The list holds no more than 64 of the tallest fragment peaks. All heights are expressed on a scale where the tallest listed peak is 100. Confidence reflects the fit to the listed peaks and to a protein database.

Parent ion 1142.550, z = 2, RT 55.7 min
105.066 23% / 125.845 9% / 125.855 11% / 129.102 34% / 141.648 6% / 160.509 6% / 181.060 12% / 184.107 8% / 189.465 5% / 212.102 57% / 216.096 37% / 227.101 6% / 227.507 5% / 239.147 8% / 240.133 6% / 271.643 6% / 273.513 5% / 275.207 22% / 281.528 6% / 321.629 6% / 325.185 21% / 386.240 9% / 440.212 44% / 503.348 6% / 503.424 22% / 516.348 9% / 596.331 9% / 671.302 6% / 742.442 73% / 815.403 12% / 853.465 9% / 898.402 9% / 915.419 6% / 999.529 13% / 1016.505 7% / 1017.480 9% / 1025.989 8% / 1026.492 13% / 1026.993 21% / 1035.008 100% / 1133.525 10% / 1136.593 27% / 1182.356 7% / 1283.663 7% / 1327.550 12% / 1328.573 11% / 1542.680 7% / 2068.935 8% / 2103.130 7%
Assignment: SQPNLDTC[+71.0371]AFHEQPELQKK
Chance of being right: 40%
Alternative assignments: something else (confidence 60%)
Fragment assignments: y2 275.207; y4 516.348; y6 742.442; y8 999.529; y9 1136.593; y10 1283.663; y13²⁺ 815.403; y17²⁺ 1035.008; b2 216.096; b13 1542.680; y1-H2O 129.102; y3-NH3 386.240; y7-NH3 853.465; y17-H2O²⁺ 1025.989; y17-NH3²⁺ 1026.492; prec-H2O²⁺ 1133.525; int PN-CO 184.107; int PN 212.102; int PE 227.101; int PNL 325.185; int PNLD 440.212; y17-NH3²⁺ iso1 1026.993

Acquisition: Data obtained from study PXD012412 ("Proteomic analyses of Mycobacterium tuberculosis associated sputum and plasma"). The study covers Mycobacterium tuberculosis and Homo sapiens. Conditions of this sample: extract: FASP tryptic digest. enzyme=trypsin. Spectra were recorded on Q Exactive using HCD fragmentation.